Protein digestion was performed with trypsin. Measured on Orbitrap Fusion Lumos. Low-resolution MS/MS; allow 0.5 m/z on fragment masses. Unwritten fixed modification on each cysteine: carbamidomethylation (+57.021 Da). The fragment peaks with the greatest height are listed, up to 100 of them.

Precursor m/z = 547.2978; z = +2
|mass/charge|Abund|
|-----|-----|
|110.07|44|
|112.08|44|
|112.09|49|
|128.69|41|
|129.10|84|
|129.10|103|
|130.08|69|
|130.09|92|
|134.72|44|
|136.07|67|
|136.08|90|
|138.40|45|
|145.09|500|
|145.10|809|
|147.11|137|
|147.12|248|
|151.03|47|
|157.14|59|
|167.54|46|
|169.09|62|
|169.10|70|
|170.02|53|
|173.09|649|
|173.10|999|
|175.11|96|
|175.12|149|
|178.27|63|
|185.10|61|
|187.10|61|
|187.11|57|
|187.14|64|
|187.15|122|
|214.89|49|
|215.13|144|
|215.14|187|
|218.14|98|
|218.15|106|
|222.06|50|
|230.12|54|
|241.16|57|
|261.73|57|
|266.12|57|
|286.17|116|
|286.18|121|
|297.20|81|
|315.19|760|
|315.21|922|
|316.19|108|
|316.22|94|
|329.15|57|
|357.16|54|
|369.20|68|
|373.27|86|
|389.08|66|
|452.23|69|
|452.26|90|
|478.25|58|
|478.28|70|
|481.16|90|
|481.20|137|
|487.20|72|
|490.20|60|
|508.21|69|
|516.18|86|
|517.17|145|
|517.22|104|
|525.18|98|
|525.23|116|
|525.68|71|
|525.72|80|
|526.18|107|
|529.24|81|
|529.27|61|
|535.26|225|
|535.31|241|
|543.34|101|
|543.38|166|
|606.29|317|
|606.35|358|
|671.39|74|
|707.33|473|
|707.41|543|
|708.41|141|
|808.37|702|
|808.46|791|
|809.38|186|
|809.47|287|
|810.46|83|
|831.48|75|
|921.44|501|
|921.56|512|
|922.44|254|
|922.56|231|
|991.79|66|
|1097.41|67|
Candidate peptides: {"TALTTAGYPAK": "99%"}
Mods: none
Precursor error: -0.4 ppm
Explained intensity: 40%
Bond coverage: 9 of 10
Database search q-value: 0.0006
Fragment annotation:
ion	m/z
y1-18	129.10
imm. Y	136.08
a2	145.10
y1	147.12
b2	173.10
y2	218.15
b3	286.18
y3-18	297.20
y3	315.21
b4-18	369.20
y4	478.28
y5	535.31
y6	606.35
y7	707.41
y7 13C	708.41
y8	808.46
y8 13C	809.38
y9	921.56
y9 13C	922.44